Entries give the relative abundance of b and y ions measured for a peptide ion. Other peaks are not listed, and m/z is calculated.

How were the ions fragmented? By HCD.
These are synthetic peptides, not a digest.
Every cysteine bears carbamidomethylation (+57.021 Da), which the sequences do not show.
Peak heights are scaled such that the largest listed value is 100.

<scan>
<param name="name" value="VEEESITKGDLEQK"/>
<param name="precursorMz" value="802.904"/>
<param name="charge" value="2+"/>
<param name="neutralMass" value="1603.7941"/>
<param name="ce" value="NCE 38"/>
<mz_array>147.113 229.118 275.171 358.161 404.214 459.748 487.203 516.290 517.298 559.806 574.235 624.328 632.325 688.849 689.346 753.370 788.367 817.441 918.489 973.484 1031.573 1088.511 1118.605 1247.648 1376.690</mz_array>
<intensity_array>24 100 24 32 9 1 8 2 29 5 5 2 7 4 55 5 2 33 58 7 15 10 22 9 7</intensity_array>
<ion>"y1" "b2" "y2" "b3" "y3" "y8²⁺" "b4" "y9²⁺" "y4" "y10²⁺" "b5" "y11²⁺" "y5" "y12²⁺" "y6" "y13²⁺" "b7" "y7" "y8" "b9" "y9" "b10" "y10" "y11" "y12"</ion>
</scan>

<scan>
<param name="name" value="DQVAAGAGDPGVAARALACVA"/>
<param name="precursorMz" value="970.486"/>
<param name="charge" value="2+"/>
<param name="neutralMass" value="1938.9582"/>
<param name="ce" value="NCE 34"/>
<mz_array>189.123 244.093 343.161 349.154 414.198 485.235 542.257 613.294 760.413 831.451 902.488 1001.556 1058.578 1155.630 1270.657 1327.679 1398.716 1455.737 1526.774</mz_array>
<intensity_array>1 77 39 3 18 5 7 2 5 7 15 2 3 100 2 9 3 7 3</intensity_array>
<ion>"y2" "b2" "b3" "y3" "b4" "b5" "b6" "b7" "y7" "y8" "y9" "y10" "y11" "y12" "y13" "y14" "y15" "y16" "y17"</ion>
</scan>

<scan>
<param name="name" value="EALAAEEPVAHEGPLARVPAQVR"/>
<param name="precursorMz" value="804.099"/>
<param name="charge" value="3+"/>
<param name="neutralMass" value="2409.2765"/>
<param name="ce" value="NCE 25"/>
<mz_array>175.119 314.171 385.208 448.775 456.245 570.336 582.354 585.288 646.875 669.404 714.330 715.405 750.923 800.458 848.984 910.452 913.505 969.508 978.026 981.489 1005.026 1013.545 1049.064 1105.606 1118.548 1163.701 1247.590</mz_array>
<intensity_array>2 20 16 1 11 1 8 11 4 1 11 7 7 4 100 1 38 2 50 1 2 51 34 5 1 1 3</intensity_array>
<ion>"y1" "b3" "b4" "y8²⁺" "b5" "y5" "y11²⁺" "b6" "y12²⁺" "y6" "b7" "y13²⁺" "y14²⁺" "y15²⁺" "y16²⁺" "b9" "y17²⁺" "b19²⁺" "y18²⁺" "b10" "b20²⁺" "y19²⁺" "y20²⁺" "y21²⁺" "b11" "y11" "b12"</ion>
</scan>

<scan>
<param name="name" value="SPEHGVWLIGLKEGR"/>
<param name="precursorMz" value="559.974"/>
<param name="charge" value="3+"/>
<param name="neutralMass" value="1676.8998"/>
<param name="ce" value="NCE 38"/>
<mz_array>175.119 185.092 232.140 245.143 301.685 314.135 330.195 361.183 386.737 397.185 443.279 451.194 489.278 508.215 536.319 585.853 602.362 607.283 614.364 659.383 747.415 752.401 772.468 793.363 885.552 906.447 1019.531 1071.631 1189.636 1227.721</mz_array>
<intensity_array>20 20 19 4 3 2 10 17 8 7 2 3 30 5 4 1 12 18 5 100 5 2 40 21 12 17 2 10 2 5</intensity_array>
<ion>"y1" "b2" "y2" "y4²⁺" "y5²⁺" "b3" "y6²⁺" "y3" "y7²⁺" "b7²⁺" "y8²⁺" "b4" "y4" "b5" "y9²⁺" "y10²⁺" "y5" "b6" "y11²⁺" "y6" "y13²⁺" "b14²⁺" "y7" "b7" "y8" "b8" "b9" "y9" "b11" "y11"</ion>
</scan>

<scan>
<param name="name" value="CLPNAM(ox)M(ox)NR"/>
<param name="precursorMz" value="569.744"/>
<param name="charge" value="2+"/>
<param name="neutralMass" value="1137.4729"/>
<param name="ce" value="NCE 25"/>
<mz_array>175.119 274.122 289.162 433.186 436.197 485.218 489.728 556.255 583.233 654.270 768.313 865.365</mz_array>
<intensity_array>2 27 1 100 1 1 2 1 3 3 4 80</intensity_array>
<ion>"y1" "b2" "y2" "y7²⁺" "y3" "b4" "y8²⁺" "b5" "y4" "y5" "y6" "y7"</ion>
</scan>

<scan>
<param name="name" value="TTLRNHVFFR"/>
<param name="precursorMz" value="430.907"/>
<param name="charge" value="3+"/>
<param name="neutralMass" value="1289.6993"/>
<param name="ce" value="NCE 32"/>
<mz_array>175.119 203.103 284.666 322.187 353.195 362.198 410.217 411.733 469.256 472.288 488.267 544.809 568.324 586.331 595.333 705.383 723.390 819.426</mz_array>
<intensity_array>44 7 1 14 10 14 4 3 100 5 9 49 38 18 38 7 30 5</intensity_array>
<ion>"y1" "b2" "y4²⁺" "y2" "y5²⁺" "b6²⁺" "y6²⁺" "b7²⁺" "y3" "b4" "y7²⁺" "y8²⁺" "y4" "b5" "y9²⁺" "y5" "b6" "y6"</ion>
</scan>

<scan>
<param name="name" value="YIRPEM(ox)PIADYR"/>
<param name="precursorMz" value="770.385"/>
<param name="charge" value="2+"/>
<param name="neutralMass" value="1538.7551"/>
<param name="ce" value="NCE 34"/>
<mz_array>175.119 277.155 338.182 403.697 433.256 453.209 524.246 530.309 554.261 637.330 659.351 688.853 734.383 806.387 881.419 1016.523 1087.560 1107.514 1202.587</mz_array>
<intensity_array>9 2 100 1 10 1 1 1 1 1 5 1 3 2 1 1 1 2 8</intensity_array>
<ion>"y1" "b2" "y2" "b6²⁺" "b3" "y3" "y4" "b4" "y9²⁺" "y5" "b5" "y11²⁺" "y6" "b6" "y7" "b8" "b9" "y9" "b10"</ion>
</scan>